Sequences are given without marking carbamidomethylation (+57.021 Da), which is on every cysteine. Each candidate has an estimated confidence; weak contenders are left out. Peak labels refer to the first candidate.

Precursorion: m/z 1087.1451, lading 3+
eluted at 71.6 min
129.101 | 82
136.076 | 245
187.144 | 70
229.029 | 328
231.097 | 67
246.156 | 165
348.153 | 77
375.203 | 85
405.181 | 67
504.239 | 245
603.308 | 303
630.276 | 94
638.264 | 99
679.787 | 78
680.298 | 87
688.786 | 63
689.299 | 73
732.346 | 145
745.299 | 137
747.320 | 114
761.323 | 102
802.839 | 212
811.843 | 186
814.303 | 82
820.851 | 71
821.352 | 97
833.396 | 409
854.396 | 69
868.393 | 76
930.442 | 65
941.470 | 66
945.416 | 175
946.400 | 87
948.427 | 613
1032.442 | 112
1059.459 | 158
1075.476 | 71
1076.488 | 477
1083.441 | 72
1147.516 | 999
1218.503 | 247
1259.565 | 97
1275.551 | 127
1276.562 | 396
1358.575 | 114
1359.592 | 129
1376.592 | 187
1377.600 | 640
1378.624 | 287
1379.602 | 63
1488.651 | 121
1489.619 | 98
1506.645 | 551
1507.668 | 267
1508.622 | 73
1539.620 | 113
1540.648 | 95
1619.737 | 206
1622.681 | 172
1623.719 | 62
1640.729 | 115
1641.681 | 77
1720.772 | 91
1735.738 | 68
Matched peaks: 246.156 [y(2) +AR], 375.203 [y(3) +E], 504.239 [y(4) +E], 603.308 [y(5) +V], 732.346 [y(6) +E], 833.396 [y(7) +T], 948.427 [y(8) +D], 1076.488 [y(9) +Q], 1147.516 [y(10) +A], 1276.562 [y(11) +E], 1377.600 [y(12) +T], 689.299 [y(12) 2+], 1506.645 [y(13) +E], 1619.737 [y(14) +I], 1720.772 [y(15) +T], 630.276 [b(5)], 745.299 [b(6) +D], 945.416 [b(8) +SL], 1032.442 [b(9) +S], 1218.503 [b(11) +DA], 1275.551 [b(12) +G], 638.264 [b(12) 2+], 1376.592 [b(13) +T], 688.786 [b(13) 2+], 1539.620 [b(14) +Y], 820.851 [b(15) 2+ +T], 1378.624 [b(25) 2+], 1507.668 [b(27) 2+ +EE], 1059.459 [y(9)-NH3], 1359.592 [y(12)-H2O], 680.298 [y(12)-H2O 2+], 1488.651 [y(13)-H2O], 1489.619 [y(13)-NH3], 1358.575 [b(13)-H2O], 679.787 [b(13)-H2O 2+], 761.323 [b(14)-H2O 2+], 1622.681 [b(15)-H2O], 811.843 [b(15)-H2O 2+], 1735.738 [b(16)-H2O], 868.393 [b(16)-H2O 2+], 231.097 [ET internal], 136.076 [Y immonium], 821.352 [b(15) 2+ 13C]
Top hit: KQEEDDSLSDAGTYTIETEAQDTEVEEAR
Posterior probability: 0.99
Other contenders: none found
Modifications: none
Molecular formula: C132H207N35O61
Theoretical neutral mass: 3258.4172 Da
Error: -1.1 ppm
Backbone bonds with an ion: 21 of 28
From protein: Centrosomal protein of 170 kDa protein B (CEP170B, Q9Y4F5)
Residues: 557-585
Order not shown by the fragments: K1-D5, S7-L8, D10-A11, A28-R29

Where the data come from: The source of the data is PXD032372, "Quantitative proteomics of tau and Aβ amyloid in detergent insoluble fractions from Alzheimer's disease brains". Origin (species): Homo sapiens. Recorded for this sample: material: frontal cortex; clinical group: Alzheimer's disease. The protease used was trypsin. Acquired on Orbitrap Eclipse with HCD.